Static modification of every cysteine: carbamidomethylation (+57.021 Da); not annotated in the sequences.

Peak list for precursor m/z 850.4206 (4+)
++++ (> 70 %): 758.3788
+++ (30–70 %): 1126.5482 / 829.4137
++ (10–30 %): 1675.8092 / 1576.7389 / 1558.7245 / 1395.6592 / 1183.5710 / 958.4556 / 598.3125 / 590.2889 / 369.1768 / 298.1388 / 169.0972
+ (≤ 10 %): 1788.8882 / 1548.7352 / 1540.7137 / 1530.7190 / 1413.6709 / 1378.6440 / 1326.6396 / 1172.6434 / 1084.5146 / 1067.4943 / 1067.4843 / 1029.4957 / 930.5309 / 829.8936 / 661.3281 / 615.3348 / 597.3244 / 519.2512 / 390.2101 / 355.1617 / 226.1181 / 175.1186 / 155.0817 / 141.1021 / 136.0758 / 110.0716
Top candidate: QHLHVPEQDIESYVLAADGLGPAEAPAAEASGR
Estimated confidence: almost certain, 99%
Modified residues: none; Chemical formula: C147H228N42O51; Theoretical neutral mass: 3397.6539 Da; Mass error: -0.2 ppm; Backbone bonds with an ion: 18 of 32; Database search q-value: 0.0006; Source protein: Ras-responsive element-binding protein 1 (RREB1, Q92766); Observed mass: 3397.653 Da; Order not fixed by the main ion series: Q1-V5, P6-D9, I10-E11, A16-L20, A30-G32
Interpreted peaks:
  175.1186 y1
  390.2101 y4
  519.2512 y5
  590.2889 y6
  661.3281 y7
  758.3788 y8
  829.4137 y9
  958.4556 y10
  1029.4957 y11
  1126.5482 y12
  1183.5710 y13
  615.3348 b5
  1084.5146 b9
  1326.6396 b11
  1413.6709 b12
  1576.7389 b13
  1675.8092 b14
  1788.8882 b15
  597.3244 b5-H2O
  598.3125 b5-NH3
  1067.4943 b9-NH3
  1395.6592 b12-H2O
  1558.7245 b13-H2O
  829.8936 b14-NH3²⁺
  1548.7352 a13
  141.1021 internal-PA-CO
  155.0817 internal-GP
  169.0972 internal-PA
  226.1181 internal-GPA
  298.1388 internal-PAE
  355.1617 internal-PEQ
  369.1768 internal-PAEA
  110.0716 imm. H
  136.0758 imm. Y

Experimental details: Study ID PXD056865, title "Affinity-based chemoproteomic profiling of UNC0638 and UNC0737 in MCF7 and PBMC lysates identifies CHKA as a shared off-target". The sample material stems from Homo sapiens. Experimental condition: strain: MCF7; material: whole cell lysate; extract: affinity pull-down on immobilised UNC0965 (biotinylated UNC0638). Proteins were proteolysed with trypsin. The experiment used Q Exactive as its mass spectrometer. Fragments with a clear isotope pattern were recalculated as singly charged ions.